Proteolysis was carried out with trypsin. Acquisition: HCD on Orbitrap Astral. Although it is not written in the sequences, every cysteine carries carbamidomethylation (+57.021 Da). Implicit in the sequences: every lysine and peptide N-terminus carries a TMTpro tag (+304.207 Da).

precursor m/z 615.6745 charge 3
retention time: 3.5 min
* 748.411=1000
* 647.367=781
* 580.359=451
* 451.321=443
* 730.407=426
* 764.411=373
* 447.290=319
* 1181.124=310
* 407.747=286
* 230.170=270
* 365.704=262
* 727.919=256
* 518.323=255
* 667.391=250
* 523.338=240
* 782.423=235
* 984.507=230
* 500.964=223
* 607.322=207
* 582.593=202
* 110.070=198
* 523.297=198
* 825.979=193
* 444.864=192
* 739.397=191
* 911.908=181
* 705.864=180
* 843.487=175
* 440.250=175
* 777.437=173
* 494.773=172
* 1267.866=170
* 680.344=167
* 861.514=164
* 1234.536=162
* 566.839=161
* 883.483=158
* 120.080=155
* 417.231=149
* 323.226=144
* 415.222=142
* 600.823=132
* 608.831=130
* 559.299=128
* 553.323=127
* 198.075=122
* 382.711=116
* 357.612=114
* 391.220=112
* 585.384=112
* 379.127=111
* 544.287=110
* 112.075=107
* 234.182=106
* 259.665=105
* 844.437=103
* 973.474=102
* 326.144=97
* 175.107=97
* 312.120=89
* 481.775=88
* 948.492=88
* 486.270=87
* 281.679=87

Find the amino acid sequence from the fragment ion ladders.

A neutral mass of 1844.002 Da follows from the precursor at m/z 615.6745 with charge 3+.

In the y series, reading runs from the C-terminus and begins at water plus a proton (19.018):
y1 451.321: +432.303 = K(+304.21)
y2 580.359: +129.038 = E
y3 667.391: +87.032 = S
y4 782.423: +115.032 = D
y5 883.483: +101.060 = T
Gap from the last y ion to MH+: 961.53 = a gap, not read here

In the b series, reading runs from the N-terminus and begins at a proton (1.007):
b2 447.290: +446.283 = tentatively A + A, after taking off the terminal +304.21
b3 518.323: +71.033 = A
b4 647.367: +129.044 = E
b5 748.411: +101.044 = T
b6 861.514: +113.103 = L/I

Joining the ladders at b 861.514 and y 883.483: 101.02 = T

Partial sequence: [gap 446.283]AETLTTDSEK. Each L may be isoleucine.

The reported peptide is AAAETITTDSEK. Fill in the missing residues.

446.283: (+304.21)-AA, 446.281 by calculation
The peptide's calculated mass is 1844.002 Da.

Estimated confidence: 0.99
Fragment assignments: 281.679 -> y2-18^2 | 382.711 -> y4-18^2 | 417.231 -> int(TITT) | 447.290 -> b2 | 451.321 -> y1 | 518.323 -> b3 | 580.359 -> y2 | 647.367 -> b4 | 667.391 -> y3 | 730.407 -> b5-18 | 748.411 -> b5 | 764.411 -> y4-18 | 782.423 -> y4 | 843.487 -> b6-18 | 861.514 -> b6 | 883.483 -> y5 | 984.507 -> y6